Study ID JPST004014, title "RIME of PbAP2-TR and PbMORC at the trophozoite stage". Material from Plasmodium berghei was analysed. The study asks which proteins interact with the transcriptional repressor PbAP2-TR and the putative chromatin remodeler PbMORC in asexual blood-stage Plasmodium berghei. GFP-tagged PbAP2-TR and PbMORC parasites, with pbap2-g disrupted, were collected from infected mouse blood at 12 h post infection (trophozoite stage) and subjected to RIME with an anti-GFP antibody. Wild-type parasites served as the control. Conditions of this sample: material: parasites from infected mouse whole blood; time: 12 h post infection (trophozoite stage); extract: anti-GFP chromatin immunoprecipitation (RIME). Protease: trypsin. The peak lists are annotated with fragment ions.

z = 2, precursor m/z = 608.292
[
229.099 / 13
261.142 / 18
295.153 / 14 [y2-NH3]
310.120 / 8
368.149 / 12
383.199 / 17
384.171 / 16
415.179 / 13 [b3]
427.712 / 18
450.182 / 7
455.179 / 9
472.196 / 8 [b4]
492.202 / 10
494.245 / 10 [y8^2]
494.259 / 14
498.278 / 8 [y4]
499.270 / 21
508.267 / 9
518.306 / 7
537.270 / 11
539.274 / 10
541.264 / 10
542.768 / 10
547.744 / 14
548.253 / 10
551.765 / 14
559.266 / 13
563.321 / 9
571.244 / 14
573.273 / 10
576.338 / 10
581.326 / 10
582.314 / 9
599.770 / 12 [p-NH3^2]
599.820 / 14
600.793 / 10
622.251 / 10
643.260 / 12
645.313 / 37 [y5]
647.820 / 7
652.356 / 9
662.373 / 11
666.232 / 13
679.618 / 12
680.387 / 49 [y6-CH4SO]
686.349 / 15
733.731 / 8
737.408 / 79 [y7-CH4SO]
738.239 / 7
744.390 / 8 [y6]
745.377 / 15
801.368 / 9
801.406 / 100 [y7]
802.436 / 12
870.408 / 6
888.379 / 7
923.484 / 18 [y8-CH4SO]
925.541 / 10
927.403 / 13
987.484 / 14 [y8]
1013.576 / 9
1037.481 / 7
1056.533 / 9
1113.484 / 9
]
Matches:
- NNWGVM[+15.9949]VSHR: confident, 99%
Modifications: oxidation on M6; Theoretical neutral mass: 1214.5615 Da; Intensity explained: 39%; Cleavages seen: 5 of 9; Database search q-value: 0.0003; Protein match: Enolase (ENO, A0A509AQ68); Residues: 376-385; Organism: Plasmodium berghei; Precursor neutral mass: 1214.569 Da; Stretches of unproven order: V7-R10